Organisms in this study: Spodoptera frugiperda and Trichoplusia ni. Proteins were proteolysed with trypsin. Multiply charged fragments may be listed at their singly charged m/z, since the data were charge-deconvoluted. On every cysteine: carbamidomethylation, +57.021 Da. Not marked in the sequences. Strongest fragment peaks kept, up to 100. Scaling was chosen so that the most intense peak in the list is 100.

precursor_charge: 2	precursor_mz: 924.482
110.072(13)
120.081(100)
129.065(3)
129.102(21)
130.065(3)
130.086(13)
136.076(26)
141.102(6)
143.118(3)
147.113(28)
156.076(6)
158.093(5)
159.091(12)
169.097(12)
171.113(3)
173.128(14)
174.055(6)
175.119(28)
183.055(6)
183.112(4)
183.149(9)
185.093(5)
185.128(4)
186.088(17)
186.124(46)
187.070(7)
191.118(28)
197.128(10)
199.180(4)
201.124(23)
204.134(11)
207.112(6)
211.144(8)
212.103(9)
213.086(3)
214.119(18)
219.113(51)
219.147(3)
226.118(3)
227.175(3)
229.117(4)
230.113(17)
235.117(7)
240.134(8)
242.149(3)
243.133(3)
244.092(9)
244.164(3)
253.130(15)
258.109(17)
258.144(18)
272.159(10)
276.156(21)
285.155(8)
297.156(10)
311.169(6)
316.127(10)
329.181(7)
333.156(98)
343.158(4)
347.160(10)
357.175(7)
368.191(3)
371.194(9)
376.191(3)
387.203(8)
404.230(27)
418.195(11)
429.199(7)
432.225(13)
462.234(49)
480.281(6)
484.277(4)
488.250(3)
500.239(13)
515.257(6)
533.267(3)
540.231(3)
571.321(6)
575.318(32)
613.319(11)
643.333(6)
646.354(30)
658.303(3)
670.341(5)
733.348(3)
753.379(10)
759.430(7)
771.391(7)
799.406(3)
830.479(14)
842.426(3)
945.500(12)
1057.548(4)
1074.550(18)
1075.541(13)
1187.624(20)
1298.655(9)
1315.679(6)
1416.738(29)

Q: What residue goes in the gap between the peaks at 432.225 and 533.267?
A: Here the gap is 101.042, a match for threonine (T) with its residue mass of 101.048.

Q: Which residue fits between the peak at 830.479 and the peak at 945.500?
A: Gap of 115.021 observed, consistent with residue mass 115.027 for aspartate (D).

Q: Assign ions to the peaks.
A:
m/z 147.11: y1
m/z 276.16: y2
m/z 462.23: y3
m/z 575.32: y4
m/z 646.35: y5
m/z 759.43: y6
m/z 830.48: y7
m/z 945.50: y8
m/z 1074.55: y9
m/z 1187.62: y10
m/z 1315.68: y11
m/z 1416.74: y12
m/z 219.11: b2
m/z 333.16: b3
m/z 432.23: b4
m/z 533.27: b5
m/z 129.10: y1-H2O
m/z 130.09: y1-NH3
m/z 258.14: y2-H2O
m/z 1298.66: y11-NH3
m/z 842.43: y15-NH3^2
m/z 316.13: b3-NH3
m/z 515.26: b5-H2O
m/z 191.12: a2
m/z 404.23: a4
m/z 158.09: internal-AN-CO
m/z 173.13: internal-VT-CO
m/z 183.11: internal-VT-H2O
m/z 185.13: internal-AL
m/z 186.09: internal-AN
m/z 186.12: internal-NV-CO
m/z 187.07: internal-DA
m/z 201.12: internal-VT
m/z 212.10: internal-TQ-H2O
m/z 214.12: internal-NV
m/z 230.11: internal-TQ
m/z 242.15: internal-QI
m/z 243.13: internal-IE
m/z 285.16: internal-ANV
m/z 311.17: internal-VTQ-H2O
m/z 329.18: internal-VTQ
m/z 371.19: internal-QIE
m/z 429.20: internal-IEDA
m/z 120.08: imm(F)
m/z 159.09: imm(W)

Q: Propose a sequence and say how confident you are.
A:
- FANVTQIEDALALWEK	high

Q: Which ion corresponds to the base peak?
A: m/z 120.081 represents imm(F), namely the immonium ion of phenylalanine.